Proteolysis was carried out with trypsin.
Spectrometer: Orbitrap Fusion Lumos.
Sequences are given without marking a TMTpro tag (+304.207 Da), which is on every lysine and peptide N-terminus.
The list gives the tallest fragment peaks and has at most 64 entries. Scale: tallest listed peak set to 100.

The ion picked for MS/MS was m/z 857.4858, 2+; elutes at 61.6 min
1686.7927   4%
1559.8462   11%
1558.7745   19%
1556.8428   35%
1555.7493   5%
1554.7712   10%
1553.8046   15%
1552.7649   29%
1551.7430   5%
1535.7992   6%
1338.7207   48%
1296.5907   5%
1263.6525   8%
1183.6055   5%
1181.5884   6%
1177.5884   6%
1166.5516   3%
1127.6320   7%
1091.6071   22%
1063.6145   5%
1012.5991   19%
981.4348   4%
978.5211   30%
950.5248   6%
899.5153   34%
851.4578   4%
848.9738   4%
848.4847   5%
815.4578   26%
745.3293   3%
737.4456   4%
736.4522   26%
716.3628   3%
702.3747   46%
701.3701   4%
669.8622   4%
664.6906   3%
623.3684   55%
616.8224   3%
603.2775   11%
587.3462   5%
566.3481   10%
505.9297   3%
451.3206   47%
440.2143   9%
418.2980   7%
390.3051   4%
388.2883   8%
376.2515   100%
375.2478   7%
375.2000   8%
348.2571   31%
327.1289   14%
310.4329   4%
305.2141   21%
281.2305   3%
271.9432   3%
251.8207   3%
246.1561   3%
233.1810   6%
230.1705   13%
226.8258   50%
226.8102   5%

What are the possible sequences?
APNDIYIGDK, 99%

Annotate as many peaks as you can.
376.2515: b1; 623.3684: y3; 1338.7207: y9; 451.3206: y1; 702.3747: b4; 899.5153: y5; 348.2571: a1; 978.5211: b6; 815.4578: b5; 736.4522: y4; 1091.6071: b7; 305.2141: whole tag; 1012.5991: y6; 327.1289: internal-PND; 603.2775: internal-PNDIY; 566.3481: y2; 440.2143: internal-PNDI; 1263.6525: b9; 1127.6320: y7; 950.5248: a6; 1063.6145: a7; 848.4847: parent-H2O++; 587.3462: b3; 848.9738: parent-NH3++; 669.8622: y9++; 716.3628: internal-PNDIYI

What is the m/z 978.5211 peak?
mz=978.5211; ion=b6; description=the first 6 residues (APNDIY), charge 1+

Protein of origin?
Biotin--synthetase (birA, Q6MJL2), residues 123 to 132.